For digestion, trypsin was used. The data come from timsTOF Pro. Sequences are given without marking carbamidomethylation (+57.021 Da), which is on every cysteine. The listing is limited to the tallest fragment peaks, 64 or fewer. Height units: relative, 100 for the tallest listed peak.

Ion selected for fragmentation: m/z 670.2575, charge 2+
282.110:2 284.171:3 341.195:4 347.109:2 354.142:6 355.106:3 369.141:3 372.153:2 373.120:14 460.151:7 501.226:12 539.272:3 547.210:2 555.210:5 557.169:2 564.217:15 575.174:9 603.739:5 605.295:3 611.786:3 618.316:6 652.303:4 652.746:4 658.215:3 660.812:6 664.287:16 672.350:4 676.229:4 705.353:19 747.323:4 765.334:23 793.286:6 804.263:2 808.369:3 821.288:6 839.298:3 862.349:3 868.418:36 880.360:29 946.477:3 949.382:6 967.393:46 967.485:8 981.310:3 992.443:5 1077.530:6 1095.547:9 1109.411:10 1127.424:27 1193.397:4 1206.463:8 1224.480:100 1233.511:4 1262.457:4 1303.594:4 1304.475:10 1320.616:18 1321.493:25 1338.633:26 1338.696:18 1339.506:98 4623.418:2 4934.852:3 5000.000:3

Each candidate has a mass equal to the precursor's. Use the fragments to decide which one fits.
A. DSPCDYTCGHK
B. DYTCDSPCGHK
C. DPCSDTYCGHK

Candidate C: DPCSDTYCGHK. Matched b and y ions stand at 10 for A, 6 for B and 16 for C.

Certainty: secure, 99%
Marked peaks:
284.171 → y2
341.195 → y3
355.106 → b3-H2O
373.120 → b3
460.151 → b4
501.226 → y4
555.210 → y9-H2O++
557.169 → b5-H2O
564.217 → y9++
575.174 → b5
603.739 → y10-H2O++
658.215 → b6-H2O
664.287 → y5
676.229 → b6
747.323 → y6-H2O
765.334 → y6
821.288 → b7-H2O
839.298 → b7
862.349 → y7-H2O
880.360 → y7
949.382 → y8-H2O
967.393 → y8
981.310 → b8-H2O
1109.411 → y9-H2O
1127.424 → y9
1193.397 → b10
1206.463 → y10-H2O
1224.480 → y10
1339.506 → precursor